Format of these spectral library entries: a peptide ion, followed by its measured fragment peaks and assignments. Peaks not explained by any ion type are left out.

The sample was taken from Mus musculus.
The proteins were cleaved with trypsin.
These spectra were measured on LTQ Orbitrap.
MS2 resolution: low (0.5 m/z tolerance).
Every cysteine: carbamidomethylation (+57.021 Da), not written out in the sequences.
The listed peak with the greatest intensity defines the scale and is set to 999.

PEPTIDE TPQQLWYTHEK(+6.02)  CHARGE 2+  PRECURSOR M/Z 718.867
282.28 35 y2
309.24 70 b3-H2O
419.43 97 y3
420.27 37 y3+i
455.25 63 b4
520.20 200 y4
550.42 76 b5-H2O
568.28 129 b5
610.79 604 y9-H2O^2
620.04 108 y9^2
643.01 182 b10^2
665.24 109 y5-H2O
668.28 357 y10^2
683.05 861 y5
710.12 999 precursor-H2O^2
736.42 125 b6-H2O
754.45 56 b6
869.42 612 y6
899.42 50 b7-H2O
917.43 47 b7
982.52 304 y7
983.43 69 y7+i
1000.44 36 b8-H2O
1093.62 65 y8-NH3
1110.63 214 y8
1155.44 117 b9
1238.71 81 y9
1284.62 73 b10
Reliability: 99%

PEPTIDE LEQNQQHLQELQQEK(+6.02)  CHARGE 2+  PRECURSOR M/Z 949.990
353.26 123 b3-H2O
392.17 290 y3-H2O
520.24 126 y4-H2O
595.39 178 b5-H2O
651.29 727 y5
698.83 254 y11-H2O^2
764.84 199 y12^2
780.40 579 y6
819.92 733 y13-H2O^2
828.89 441 y13^2
860.40 196 b7-H2O
878.42 394 b7
891.56 374 y7-NH3
940.83 322 precursor-H2O^2
974.49 173 b8-NH3
991.46 391 b8
1021.70 294 y8
1022.65 233 y8+i
1119.59 447 b9
1141.56 129 y9-NH3
1158.53 999 y9
1159.59 143 y9+i
1248.45 906 b10
1269.70 194 y10-NH3
1286.76 396 y10
1361.55 756 b11
1362.48 118 b11+i
1396.69 126 y11-H2O
1472.77 142 b12-NH3
1489.62 465 b12
Reliability: 99%

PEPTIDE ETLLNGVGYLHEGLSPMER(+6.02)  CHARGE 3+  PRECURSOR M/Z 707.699
441.27 48 y3
538.18 100 y4
587.83 197 y10^2
625.41 137 y5
663.71 177 b12^2
669.46 295 y11^2
697.89 999 y12^2
775.85 876 y14^2
831.90 239 b16-H2O^2
832.95 445 y15^2
946.16 228 y17^2
Reliability: 99%

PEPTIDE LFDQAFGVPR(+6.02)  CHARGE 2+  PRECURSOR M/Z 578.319
278.15 448 y2
377.46 206 y3
434.47 228 y4
504.32 117 b4
569.13 999 precursor-H2O^2
581.44 99 y5
722.31 127 b6
779.42 319 b7
877.48 84 y8-H2O
878.54 421 b8
895.48 263 y8
Reliability: 99%

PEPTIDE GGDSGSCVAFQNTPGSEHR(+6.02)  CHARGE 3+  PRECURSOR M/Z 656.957
344.70 221 y6^2 or y9^3
580.65 245 y16^3 or y10-H2O^2
589.88 182 y10^2
619.19 195 y17^3
625.37 428 y11^2
641.39 215 b13^2
675.02 168 y12^2
688.36 242 y6
720.20 80 b8
754.83 557 y13^2
798.42 463 y14^2
826.93 999 y15^2
870.47 655 y16^2
928.15 180 y17^2
Reliability: 99%